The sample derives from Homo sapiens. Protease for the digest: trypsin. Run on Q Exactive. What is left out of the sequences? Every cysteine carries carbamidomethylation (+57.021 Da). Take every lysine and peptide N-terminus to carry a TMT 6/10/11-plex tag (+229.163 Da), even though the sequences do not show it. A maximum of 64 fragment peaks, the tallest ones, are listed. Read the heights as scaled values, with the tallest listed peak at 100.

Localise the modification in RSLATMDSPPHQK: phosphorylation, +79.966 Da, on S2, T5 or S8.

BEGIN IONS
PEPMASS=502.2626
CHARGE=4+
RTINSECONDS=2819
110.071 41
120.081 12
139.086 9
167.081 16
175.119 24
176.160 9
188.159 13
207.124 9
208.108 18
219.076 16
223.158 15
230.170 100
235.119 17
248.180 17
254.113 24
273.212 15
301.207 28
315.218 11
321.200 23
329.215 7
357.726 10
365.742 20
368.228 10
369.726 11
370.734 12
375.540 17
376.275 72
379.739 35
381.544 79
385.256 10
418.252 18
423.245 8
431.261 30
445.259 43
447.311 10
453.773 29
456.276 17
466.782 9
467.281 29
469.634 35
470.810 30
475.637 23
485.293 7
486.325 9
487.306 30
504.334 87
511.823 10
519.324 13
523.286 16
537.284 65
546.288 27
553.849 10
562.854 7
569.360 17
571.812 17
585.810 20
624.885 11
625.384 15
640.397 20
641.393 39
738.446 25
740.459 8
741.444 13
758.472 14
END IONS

The position is S8, as in RSLATMDS[Phospho]PPHQK. Localization to S8 is in line with b5²⁺ at 379.739, b6²⁺ at 445.259 and b5 at 758.472; localization to T5 is not. Fits S8, not S2: b5²⁺ at 379.739, b6²⁺ at 445.259 and b5 at 758.472.

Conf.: confident, 99%
Fragment matches:
mz,ion
110.071,Imm-H
207.124,internal-PH-CO
230.170,cleaved tag
235.119,internal-PH
321.200,y3²⁺
329.215,b4²⁺
369.726,y4²⁺
370.734,b5-H2O²⁺
376.275,y1
379.739,b5²⁺
418.252,y5²⁺
445.259,b6²⁺
456.276,b2-NH3
486.325,y2-H2O
487.306,y2-NH3
504.334,y2
537.284,b8-H3PO4²⁺
569.360,b3-NH3
585.810,b9-H3PO4²⁺
640.397,b4-NH3
641.393,y3
738.446,y4
740.459,b5-H2O
741.444,b5-NH3
758.472,b5